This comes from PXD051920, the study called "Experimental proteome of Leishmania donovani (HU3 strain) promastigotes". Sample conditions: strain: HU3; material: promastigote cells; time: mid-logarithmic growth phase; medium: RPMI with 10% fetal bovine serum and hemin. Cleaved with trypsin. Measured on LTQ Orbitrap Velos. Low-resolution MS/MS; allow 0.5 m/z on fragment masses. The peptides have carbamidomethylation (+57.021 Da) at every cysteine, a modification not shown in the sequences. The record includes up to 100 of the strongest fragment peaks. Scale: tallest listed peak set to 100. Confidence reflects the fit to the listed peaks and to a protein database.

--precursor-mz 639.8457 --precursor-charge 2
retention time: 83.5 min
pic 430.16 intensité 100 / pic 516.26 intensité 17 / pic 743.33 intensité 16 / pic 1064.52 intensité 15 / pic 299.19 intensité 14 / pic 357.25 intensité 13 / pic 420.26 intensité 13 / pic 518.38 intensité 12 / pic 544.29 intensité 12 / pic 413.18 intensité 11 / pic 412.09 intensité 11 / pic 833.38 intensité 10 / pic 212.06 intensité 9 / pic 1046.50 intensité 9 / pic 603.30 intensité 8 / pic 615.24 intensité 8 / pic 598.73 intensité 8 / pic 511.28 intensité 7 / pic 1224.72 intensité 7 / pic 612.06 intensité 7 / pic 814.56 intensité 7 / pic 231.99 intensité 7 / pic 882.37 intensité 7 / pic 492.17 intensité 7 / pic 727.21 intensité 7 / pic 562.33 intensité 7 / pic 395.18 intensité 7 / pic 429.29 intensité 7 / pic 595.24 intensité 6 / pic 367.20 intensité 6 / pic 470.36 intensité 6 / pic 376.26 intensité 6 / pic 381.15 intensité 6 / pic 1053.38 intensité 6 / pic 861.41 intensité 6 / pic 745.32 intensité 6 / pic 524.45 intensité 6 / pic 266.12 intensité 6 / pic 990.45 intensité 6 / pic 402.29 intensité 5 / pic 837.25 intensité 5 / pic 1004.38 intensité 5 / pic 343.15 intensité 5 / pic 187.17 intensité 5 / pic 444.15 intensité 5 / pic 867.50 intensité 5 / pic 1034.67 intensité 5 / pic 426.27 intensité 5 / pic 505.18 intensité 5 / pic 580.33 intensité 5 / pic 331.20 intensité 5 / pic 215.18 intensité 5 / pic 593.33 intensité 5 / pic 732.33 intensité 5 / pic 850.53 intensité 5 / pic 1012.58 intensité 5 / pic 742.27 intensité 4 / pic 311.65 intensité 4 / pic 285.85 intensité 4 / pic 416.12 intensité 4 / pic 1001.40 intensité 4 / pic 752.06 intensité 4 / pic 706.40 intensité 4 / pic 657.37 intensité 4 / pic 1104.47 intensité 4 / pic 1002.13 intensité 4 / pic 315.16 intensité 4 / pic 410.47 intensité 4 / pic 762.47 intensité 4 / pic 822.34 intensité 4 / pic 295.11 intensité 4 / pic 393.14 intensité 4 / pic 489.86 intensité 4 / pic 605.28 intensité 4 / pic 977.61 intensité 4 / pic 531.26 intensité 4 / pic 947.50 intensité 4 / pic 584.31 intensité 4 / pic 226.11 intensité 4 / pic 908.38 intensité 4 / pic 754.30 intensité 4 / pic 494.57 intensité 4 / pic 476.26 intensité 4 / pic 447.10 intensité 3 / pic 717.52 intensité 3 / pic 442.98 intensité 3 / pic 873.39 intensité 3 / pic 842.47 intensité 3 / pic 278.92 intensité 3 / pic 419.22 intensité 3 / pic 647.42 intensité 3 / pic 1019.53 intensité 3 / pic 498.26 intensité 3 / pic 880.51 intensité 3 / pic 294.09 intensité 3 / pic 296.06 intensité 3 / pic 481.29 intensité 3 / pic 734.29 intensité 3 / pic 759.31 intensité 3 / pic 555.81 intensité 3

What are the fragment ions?
516.26	y5
743.33	y7
1064.52	y10
518.38	b5-H2O
1046.50	y10-H2O
615.24	y6
231.99	y2
745.32	b7-H2O
402.29	y4
187.17	a2
331.20	y3
1104.47	b11
977.61	y9
447.10	b4-H2O
498.26	y5-H2O

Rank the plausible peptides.
TLSYAQVNAVGR (very strong)

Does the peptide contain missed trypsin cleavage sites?
Zero missed sites.

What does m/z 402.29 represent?
The ion y4 gives the peak at m/z 402.29; it corresponds to the last 4 residues (AVGR), charge 1+.

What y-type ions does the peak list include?
y2, y3, y4, y5, y6, y7, y9 and y10.